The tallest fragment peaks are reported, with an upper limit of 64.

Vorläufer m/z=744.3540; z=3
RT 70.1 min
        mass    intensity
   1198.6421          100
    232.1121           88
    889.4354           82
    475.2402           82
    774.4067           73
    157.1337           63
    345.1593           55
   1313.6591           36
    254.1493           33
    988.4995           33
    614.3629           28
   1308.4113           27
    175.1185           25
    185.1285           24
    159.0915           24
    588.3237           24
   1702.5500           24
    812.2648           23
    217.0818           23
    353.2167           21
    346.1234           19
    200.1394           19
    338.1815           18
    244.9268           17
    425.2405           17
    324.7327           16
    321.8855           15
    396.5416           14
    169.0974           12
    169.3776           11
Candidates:
1) ALC(+57.02)VSEEEDPLVDWIHYR (very high, 99%)
Theoretical neutral mass: 2230.0365 Da | Bond coverage: 11 of 17 | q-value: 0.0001 | Stretches of unproven order: A1-L2, V4-E8, P10-L11
Explained peaks:
y9: 1198.6421
y6: 889.4354
y3: 475.2402
y5: 774.4067
a2: 157.1337
b3: 345.1593
y10: 1313.6591
y7: 988.4995
y1: 175.1185
b2: 185.1285
W immonium: 159.0915
y4: 588.3237
internal SE: 217.0818
internal SEE: 346.1234
y2: 338.1815
internal DPLV: 425.2405

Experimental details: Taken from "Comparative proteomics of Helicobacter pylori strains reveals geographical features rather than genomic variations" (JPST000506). Conditions of this sample: organism: Helicobacter pylori. Proteolysis was carried out with trypsin.